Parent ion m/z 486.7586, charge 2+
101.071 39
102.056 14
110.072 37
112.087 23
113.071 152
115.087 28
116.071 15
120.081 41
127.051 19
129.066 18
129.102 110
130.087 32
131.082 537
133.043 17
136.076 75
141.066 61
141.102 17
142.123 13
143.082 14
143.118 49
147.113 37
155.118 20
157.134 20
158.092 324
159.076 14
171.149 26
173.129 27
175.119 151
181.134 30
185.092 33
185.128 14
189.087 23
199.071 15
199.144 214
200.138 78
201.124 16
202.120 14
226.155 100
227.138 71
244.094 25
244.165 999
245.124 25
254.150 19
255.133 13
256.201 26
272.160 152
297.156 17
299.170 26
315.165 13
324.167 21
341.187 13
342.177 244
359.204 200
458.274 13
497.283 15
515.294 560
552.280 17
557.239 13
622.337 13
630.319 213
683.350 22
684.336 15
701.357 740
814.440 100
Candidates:
1) (+57.02)-TLADGVPSR [80%]
Fragment assignments: a2 244.165 | y7 701.357 | y5 515.294 | a1 131.082 | y1-NH3 158.092 | y3-NH3 342.177 | y6 630.319 | y3 359.204 | b2 272.160 | y1 175.119 | y8 814.440 | PS internal 185.092 | y2-NH3 245.124 | ADG internal 244.094 | R-NH3 immonium 112.087 | y7-H2O 683.350 | LA-CO internal 157.134 | b2-H2O 254.150 | y7-NH3 684.336 | y5-H2O 497.283 | LA internal 185.128 | b1 159.076 | y4 458.274

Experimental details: Protein digestion was performed with trypsin. The mass spectrometer used was Q Exactive HF, with HCD as the fragmentation method.